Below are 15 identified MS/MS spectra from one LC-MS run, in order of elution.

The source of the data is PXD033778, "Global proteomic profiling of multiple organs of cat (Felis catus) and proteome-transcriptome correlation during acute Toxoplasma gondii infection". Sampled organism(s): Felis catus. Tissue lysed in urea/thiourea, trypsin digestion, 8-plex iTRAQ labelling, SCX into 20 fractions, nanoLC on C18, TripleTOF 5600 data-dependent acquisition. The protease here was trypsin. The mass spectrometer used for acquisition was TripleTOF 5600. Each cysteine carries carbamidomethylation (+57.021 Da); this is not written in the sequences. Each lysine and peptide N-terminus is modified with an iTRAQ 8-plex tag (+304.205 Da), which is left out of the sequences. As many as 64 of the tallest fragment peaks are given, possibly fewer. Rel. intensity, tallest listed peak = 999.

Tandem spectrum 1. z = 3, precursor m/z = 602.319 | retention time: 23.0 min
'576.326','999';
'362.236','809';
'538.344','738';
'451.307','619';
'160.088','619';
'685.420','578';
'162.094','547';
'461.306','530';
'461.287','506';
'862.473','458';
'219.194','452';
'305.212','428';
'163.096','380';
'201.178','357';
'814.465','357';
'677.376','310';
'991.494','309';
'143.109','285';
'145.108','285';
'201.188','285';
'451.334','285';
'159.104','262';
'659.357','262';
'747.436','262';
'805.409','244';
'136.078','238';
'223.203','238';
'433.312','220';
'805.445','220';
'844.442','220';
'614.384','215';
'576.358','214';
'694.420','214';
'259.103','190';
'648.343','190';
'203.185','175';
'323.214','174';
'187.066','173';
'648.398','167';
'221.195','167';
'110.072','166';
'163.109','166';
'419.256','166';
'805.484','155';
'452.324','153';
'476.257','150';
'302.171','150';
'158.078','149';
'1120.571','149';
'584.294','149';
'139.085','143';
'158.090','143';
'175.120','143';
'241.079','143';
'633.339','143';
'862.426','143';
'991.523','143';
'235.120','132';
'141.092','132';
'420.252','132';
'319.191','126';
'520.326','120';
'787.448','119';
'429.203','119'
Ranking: {"GVDTQGEEFSK": "99%"}
Observed mass: 1803.935 Da; Order not fixed by the main ion series: S10-K11
Fragment matches:
538.344 → y2
685.420 → y3
814.465 → y4
362.236 → b1
461.306 → b2
576.326 → b3
677.376 → b4
805.445 → b5
862.473 → b6
991.494 → b7
659.357 → b4-H2O
844.442 → b6-H2O
433.312 → a2
305.212 → intact tag

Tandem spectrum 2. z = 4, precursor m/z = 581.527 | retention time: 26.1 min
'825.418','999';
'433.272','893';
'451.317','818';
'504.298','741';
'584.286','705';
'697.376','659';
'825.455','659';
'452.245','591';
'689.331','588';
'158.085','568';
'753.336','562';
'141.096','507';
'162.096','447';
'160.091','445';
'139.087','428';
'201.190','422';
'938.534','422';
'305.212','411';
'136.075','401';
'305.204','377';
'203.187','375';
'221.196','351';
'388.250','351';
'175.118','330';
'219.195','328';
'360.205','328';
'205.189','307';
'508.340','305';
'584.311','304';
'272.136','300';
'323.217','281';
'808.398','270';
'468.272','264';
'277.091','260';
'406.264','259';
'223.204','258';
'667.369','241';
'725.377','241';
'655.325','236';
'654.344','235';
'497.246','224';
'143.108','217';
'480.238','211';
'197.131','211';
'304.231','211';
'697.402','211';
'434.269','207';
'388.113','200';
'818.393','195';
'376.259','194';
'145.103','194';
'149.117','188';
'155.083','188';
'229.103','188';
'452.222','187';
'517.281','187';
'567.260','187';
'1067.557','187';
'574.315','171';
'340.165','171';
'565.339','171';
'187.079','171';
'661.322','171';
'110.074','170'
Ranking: {"M(+15.99)EGDLNEM(+15.99)EIQLSHANR": "99%"}
Observed mass: 2322.079 Da; Order not fixed by the main ion series: E2-D4, L5-M8, S13-H14, A15-N16
Fragment matches:
175.118 → y1
360.205 → y3
584.286 → y5
697.376 → y6
825.418 → y7
938.534 → y8
1067.557 → y9
452.245 → b1
753.336 → b4
272.136 → y2-NH3
480.238 → y4-NH3
567.260 → y5-NH3
808.398 → y7-NH3
574.315 → b3-CH4SO
110.074 → H immonium
305.212 → intact tag

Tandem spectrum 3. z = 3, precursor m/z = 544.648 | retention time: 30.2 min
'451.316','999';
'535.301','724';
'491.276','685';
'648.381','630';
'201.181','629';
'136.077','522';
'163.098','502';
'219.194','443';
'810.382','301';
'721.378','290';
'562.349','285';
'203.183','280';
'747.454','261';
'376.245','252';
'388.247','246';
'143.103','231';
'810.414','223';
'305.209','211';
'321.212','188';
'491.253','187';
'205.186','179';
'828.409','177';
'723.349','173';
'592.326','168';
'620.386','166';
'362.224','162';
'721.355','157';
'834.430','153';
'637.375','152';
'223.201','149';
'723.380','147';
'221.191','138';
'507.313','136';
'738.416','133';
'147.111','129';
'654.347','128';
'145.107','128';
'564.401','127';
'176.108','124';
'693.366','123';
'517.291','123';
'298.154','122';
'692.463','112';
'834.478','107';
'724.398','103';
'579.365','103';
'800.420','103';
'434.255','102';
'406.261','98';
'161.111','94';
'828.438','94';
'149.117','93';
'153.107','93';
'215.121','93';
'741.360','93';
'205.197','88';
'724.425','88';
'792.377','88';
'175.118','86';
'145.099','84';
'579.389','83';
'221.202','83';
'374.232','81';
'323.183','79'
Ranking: {"TEIVFTGEK": "99%"}
Observed mass: 1630.922 Da; Order not fixed by the main ion series: G7-E8
Fragment matches:
451.316 → y1
637.375 → y3
738.416 → y4
406.261 → b1
535.301 → b2
648.381 → b3
747.454 → b4
562.349 → y2-H2O
434.255 → y5-H2O 2+
517.291 → b2-H2O
507.313 → a2
620.386 → a3
305.209 → intact tag

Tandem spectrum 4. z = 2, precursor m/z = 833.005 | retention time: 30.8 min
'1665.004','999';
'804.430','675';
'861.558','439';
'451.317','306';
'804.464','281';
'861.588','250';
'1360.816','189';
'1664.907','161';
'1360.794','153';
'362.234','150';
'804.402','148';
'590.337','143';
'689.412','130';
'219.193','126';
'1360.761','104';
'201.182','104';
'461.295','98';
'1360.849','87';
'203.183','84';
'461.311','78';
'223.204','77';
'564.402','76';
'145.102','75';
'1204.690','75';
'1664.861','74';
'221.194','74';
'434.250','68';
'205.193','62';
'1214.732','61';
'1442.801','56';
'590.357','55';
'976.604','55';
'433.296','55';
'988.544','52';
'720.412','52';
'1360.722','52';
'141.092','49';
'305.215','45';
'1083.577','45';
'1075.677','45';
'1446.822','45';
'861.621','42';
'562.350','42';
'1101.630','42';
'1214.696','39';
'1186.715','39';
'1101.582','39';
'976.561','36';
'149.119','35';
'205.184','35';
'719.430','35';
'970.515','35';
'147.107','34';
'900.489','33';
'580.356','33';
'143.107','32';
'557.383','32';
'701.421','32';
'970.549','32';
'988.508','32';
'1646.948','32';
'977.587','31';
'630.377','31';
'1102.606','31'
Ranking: {"GVEVDPSLIK": "99%"}
Observed mass: 1663.995 Da; Order not fixed by the main ion series: P6-S7
Fragment matches:
451.317 → y1
564.402 → y2
861.558 → y5
976.604 → y6
1075.677 → y7
1204.690 → y8
362.234 → b1
461.295 → b2
590.337 → b3
689.412 → b4
804.430 → b5
988.508 → b7
1101.630 → b8
1214.696 → b9
1186.715 → y8-H2O
970.515 → b7-H2O
562.350 → a3
1665.004 → p

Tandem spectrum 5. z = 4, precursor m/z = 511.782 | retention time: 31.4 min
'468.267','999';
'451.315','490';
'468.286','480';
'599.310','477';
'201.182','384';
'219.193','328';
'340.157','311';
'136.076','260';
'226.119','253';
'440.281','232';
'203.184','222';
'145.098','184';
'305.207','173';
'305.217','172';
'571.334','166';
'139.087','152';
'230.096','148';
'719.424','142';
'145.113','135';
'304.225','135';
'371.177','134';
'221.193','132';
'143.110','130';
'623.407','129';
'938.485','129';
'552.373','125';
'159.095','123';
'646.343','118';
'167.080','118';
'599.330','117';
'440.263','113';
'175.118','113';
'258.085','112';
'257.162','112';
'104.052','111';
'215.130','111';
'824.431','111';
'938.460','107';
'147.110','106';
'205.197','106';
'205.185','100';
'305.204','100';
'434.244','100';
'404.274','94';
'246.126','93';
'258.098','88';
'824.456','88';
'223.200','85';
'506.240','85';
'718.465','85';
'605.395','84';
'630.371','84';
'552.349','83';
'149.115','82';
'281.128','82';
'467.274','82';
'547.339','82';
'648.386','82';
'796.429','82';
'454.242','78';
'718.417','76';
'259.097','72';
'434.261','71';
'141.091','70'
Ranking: {"YMPQNPCIIATK": "99%"}
Observed mass: 2043.099 Da; Order not fixed by the main ion series: P3-Q4, P6-I9
Fragment matches:
451.315 → y1
552.373 → y2
623.407 → y3
468.267 → b1
599.310 → b2
824.431 → b4
938.460 → b5
605.395 → y3-H2O
718.465 → y4-H2O
440.281 → a1
796.429 → a4
340.157 → internal-PQN
104.052 → M immonium
136.076 → Y immonium

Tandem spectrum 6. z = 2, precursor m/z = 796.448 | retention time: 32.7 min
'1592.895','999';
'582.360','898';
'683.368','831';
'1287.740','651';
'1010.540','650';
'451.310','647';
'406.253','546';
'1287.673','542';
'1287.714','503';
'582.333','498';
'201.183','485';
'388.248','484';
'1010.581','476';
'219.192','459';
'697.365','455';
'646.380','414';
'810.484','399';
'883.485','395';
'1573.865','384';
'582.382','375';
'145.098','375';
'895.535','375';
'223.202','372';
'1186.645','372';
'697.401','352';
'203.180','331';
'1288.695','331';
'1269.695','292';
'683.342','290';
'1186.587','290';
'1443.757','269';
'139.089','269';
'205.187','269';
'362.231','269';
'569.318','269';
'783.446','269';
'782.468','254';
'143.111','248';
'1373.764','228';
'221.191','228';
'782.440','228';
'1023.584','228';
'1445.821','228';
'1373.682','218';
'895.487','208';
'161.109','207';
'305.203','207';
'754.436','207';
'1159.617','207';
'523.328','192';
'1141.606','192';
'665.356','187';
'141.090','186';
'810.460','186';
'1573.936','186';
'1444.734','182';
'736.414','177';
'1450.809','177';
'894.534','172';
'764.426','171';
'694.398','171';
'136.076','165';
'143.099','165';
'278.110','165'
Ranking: {"TYNVLDMK": "99%"}
Observed mass: 1590.881 Da; Order not fixed by the main ion series: none
Fragment matches:
451.310 → y1
582.360 → y2
810.460 → y4
1023.584 → y6
1186.645 → y7
406.253 → b1
569.318 → b2
683.368 → b3
782.440 → b4
895.535 → b5
1010.540 → b6
1141.606 → b7
665.356 → b3-H2O
764.426 → b4-H2O
754.436 → a4
136.076 → Y immonium

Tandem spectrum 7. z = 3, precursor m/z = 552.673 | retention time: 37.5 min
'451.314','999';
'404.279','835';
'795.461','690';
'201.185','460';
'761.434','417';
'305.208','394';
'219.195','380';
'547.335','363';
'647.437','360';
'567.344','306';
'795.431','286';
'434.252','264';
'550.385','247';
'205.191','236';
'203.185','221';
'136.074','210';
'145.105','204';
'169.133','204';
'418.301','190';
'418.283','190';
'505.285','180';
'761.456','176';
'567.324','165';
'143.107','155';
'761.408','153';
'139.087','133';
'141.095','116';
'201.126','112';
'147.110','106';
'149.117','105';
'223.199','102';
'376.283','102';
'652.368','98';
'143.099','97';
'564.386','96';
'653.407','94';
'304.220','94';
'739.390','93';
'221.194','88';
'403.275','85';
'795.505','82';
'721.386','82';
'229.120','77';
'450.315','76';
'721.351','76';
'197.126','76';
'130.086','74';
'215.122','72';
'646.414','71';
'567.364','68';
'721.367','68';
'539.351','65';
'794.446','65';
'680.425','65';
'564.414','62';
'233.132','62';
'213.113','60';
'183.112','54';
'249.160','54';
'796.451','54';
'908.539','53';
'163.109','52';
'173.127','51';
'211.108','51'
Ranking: {"VYLDLTPVK": "99%"}
Observed mass: 1654.997 Da; Order not fixed by the main ion series: none
Fragment matches:
451.314 → y1
550.385 → y2
647.437 → y3
404.279 → b1
567.344 → b2
680.425 → b3
795.461 → b4
908.539 → b5
376.283 → a1
539.351 → a2
136.074 → Y immonium

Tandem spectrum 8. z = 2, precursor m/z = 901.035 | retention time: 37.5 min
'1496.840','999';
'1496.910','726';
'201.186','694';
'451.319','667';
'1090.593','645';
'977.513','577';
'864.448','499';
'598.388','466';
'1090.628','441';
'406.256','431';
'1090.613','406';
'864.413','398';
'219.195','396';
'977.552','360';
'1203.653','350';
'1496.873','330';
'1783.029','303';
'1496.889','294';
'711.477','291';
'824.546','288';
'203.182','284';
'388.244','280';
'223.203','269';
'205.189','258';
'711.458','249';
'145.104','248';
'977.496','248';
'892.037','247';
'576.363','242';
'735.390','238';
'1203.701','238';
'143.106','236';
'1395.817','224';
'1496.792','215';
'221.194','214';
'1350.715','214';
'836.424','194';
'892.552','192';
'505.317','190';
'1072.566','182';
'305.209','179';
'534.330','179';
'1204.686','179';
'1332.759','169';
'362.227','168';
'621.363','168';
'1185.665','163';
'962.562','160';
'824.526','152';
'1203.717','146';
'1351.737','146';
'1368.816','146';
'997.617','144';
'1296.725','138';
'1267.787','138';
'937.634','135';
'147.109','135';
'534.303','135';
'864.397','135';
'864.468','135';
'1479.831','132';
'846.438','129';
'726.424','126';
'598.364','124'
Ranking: {"TQSNEILLFK": "99%"}
Observed mass: 1800.055 Da; Order not fixed by the main ion series: none
Fragment matches:
451.319 → y1
598.388 → y2
711.477 → y3
824.546 → y4
937.634 → y5
1395.817 → y9
406.256 → b1
534.330 → b2
621.363 → b3
735.390 → b4
864.448 → b5
977.513 → b6
1090.613 → b7
1203.701 → b8
846.438 → b5-H2O
1185.665 → b8-H2O
1332.759 → b9-H2O
892.037 → p-H2O 2+

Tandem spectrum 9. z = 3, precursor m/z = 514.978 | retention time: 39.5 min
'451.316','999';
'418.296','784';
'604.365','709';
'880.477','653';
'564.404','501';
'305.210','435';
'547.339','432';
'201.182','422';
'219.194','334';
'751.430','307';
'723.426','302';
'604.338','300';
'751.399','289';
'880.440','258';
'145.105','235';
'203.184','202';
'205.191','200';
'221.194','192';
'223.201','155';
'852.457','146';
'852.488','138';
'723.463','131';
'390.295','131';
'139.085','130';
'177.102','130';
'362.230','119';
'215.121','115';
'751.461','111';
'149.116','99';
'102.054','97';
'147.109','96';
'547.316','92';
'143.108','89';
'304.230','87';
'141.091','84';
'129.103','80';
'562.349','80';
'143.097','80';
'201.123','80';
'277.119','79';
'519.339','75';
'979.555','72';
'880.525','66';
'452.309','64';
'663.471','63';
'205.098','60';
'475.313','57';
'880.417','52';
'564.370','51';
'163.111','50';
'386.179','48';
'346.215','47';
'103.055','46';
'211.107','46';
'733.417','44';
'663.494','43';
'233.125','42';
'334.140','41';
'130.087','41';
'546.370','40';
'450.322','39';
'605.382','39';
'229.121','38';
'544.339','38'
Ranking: {"IEGFEVLK": "99%"}
Observed mass: 1541.912 Da; Order not fixed by the main ion series: none
Fragment matches:
451.316 → y1
564.404 → y2
663.471 → y3
418.296 → b1
547.339 → b2
604.365 → b3
751.430 → b4
880.477 → b5
979.555 → b6
733.417 → b4-H2O
390.295 → a1
519.339 → a2
177.102 → internal-GF-CO
205.098 → internal-GF
277.119 → internal-FE
334.140 → internal-EGF
102.054 → E immonium

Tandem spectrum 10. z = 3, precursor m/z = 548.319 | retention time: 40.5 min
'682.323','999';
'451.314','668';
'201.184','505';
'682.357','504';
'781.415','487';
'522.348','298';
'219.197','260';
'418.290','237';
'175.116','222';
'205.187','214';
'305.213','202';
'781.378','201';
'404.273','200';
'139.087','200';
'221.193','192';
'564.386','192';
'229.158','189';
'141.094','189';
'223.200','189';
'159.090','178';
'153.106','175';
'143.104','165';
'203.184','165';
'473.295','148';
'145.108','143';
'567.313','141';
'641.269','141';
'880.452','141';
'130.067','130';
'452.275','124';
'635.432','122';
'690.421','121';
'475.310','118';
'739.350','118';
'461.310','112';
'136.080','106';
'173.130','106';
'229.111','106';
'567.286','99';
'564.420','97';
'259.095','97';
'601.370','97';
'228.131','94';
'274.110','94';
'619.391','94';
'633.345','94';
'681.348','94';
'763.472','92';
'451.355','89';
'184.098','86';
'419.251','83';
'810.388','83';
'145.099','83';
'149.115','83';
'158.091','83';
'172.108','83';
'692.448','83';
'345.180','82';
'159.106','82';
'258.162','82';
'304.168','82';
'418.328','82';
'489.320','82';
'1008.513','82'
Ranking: {"FDDVVQAIK": "98%"}
Observed mass: 1641.935 Da; Order not fixed by the main ion series: none
Fragment matches:
451.314 → y1
564.386 → y2
635.432 → y3
452.275 → b1
567.313 → b2
682.323 → b3
781.415 → b4
880.452 → b5
1008.513 → b6

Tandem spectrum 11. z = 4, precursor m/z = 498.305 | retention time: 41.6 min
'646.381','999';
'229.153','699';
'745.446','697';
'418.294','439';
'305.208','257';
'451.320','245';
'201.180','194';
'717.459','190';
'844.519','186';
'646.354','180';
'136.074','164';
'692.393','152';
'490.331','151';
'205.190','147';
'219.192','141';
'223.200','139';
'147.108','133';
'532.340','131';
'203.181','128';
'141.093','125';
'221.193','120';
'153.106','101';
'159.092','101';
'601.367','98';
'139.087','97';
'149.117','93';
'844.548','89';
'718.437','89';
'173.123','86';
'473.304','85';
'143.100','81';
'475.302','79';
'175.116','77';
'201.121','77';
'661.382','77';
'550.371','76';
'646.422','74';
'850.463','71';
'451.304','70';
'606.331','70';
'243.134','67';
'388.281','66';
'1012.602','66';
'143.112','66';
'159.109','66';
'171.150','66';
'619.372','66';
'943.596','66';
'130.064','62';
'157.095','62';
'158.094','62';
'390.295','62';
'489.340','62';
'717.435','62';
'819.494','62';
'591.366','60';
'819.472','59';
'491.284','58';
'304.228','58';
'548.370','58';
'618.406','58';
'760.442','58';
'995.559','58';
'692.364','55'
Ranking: {"LGGNVVVSLEGKPL": "99%"}
Observed mass: 1989.191 Da; Order not fixed by the main ion series: S8-K12, P13-L14
Fragment matches:
229.153 → y2
418.294 → b1
532.340 → b3
646.381 → b4
745.446 → b5
844.519 → b6
943.596 → b7
1012.602 → b8-H2O
390.295 → a1
717.459 → a5
619.372 → internal-EGK

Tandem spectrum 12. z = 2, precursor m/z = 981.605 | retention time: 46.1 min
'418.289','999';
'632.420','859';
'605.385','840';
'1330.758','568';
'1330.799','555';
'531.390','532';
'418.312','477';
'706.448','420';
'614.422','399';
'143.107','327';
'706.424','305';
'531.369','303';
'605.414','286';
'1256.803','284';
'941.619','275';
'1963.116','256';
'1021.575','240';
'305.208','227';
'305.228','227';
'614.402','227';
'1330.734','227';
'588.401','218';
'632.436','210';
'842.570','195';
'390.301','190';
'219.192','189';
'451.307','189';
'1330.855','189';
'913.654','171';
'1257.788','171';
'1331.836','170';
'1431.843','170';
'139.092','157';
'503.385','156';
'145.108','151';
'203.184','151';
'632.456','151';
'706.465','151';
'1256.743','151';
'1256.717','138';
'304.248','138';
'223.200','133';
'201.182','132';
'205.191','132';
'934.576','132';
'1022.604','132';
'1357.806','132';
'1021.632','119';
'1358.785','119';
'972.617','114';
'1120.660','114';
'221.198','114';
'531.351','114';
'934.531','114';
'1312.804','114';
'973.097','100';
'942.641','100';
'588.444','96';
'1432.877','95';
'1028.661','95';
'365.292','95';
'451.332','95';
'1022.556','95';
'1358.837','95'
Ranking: {"ILTPLVSLDTPGK": "99%"}
Observed mass: 1961.195 Da; Order not fixed by the main ion series: P4-L5, L8-D9, P11-K13
Fragment matches:
605.385 → y3
706.448 → y4
1021.575 → y7
1120.660 → y8
1330.799 → y10
1431.843 → y11
418.289 → b1
531.390 → b2
632.436 → b3
842.570 → b5
941.619 → b6
1028.661 → b7
1357.806 → b10
614.422 → b3-H2O
390.301 → a1
503.385 → a2
972.617 → p-H2O 2+
973.097 → p-NH3 2+

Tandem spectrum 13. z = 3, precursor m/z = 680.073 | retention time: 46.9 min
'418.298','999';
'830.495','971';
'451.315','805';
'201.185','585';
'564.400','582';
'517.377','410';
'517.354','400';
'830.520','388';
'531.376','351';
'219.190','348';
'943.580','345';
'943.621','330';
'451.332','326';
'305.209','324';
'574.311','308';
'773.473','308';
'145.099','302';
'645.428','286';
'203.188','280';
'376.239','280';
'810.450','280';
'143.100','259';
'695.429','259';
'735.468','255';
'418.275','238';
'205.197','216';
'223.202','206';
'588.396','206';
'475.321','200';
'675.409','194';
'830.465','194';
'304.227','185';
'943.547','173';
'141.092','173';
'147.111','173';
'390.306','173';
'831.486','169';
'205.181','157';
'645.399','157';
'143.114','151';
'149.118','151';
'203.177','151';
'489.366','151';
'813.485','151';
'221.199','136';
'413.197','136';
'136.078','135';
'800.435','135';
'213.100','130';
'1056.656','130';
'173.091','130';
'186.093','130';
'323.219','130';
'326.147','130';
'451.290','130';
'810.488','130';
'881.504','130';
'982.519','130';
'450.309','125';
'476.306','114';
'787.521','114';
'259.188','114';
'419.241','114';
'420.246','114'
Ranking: {"LVQQGLLTADMLK": "99%"}
Observed mass: 2037.197 Da; Order not fixed by the main ion series: none
Fragment matches:
451.315 → y1
564.400 → y2
695.429 → y3
810.450 → y4
881.504 → y5
418.298 → b1
517.354 → b2
645.428 → b3
773.473 → b4
830.495 → b5
943.580 → b6
1056.656 → b7
813.485 → b5-NH3
390.306 → a1
489.366 → a2
305.209 → intact tag

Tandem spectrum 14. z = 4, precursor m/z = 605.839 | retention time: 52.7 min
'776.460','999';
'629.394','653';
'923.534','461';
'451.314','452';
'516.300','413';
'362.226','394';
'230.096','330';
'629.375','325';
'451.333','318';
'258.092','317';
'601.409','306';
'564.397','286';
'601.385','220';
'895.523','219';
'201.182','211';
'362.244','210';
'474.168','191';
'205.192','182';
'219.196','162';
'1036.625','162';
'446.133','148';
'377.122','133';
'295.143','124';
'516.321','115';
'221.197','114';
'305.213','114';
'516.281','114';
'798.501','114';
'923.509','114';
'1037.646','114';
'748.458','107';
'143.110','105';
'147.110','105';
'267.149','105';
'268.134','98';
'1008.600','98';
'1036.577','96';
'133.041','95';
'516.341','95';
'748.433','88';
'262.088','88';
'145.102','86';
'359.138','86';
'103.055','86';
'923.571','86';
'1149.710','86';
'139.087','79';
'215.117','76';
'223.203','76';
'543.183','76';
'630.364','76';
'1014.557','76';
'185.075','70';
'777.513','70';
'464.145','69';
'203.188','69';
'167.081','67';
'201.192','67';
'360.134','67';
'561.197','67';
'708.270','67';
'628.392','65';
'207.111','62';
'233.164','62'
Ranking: {"GPGLFFILPCTDSFIK": "99%"}
Observed mass: 2419.327 Da; Order not fixed by the main ion series: G1-G3, P9-D12, S13-F14
Fragment matches:
451.314 → y1
564.397 → y2
798.501 → y4
516.300 → b3
629.394 → b4
776.460 → b5
923.534 → b6
1036.625 → b7
1149.710 → b8
895.523 → y5-H2O
359.138 → internal-PCT
464.145 → internal-CTDS
474.168 → internal-PCTD
561.197 → internal-PCTDS
708.270 → internal-PCTDSF
133.041 → C(cam) immonium
305.213 → intact tag

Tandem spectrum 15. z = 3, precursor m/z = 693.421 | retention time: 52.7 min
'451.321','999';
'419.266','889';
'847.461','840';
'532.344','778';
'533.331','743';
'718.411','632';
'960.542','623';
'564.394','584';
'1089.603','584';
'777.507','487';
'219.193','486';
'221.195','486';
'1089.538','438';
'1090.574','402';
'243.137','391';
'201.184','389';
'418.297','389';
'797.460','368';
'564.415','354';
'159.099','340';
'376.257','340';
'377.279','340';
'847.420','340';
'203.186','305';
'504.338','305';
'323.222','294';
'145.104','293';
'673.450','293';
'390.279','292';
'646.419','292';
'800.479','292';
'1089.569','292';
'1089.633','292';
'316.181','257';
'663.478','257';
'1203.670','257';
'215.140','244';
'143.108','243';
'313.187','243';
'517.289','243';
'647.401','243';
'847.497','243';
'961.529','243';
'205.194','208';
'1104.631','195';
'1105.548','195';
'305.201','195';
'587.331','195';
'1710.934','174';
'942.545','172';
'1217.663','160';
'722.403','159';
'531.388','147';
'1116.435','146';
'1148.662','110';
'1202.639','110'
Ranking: {"NLWELELVNVLK": "98%"}
Observed mass: 2077.241 Da; Order not fixed by the main ion series: N1-L2, L7-V8
Fragment matches:
451.321 → y1
564.394 → y2
663.478 → y3
777.507 → y4
532.344 → b2
718.411 → b3
847.461 → b4
960.542 → b5
1089.603 → b6
942.545 → b5-H2O
504.338 → a2
313.187 → internal-VNV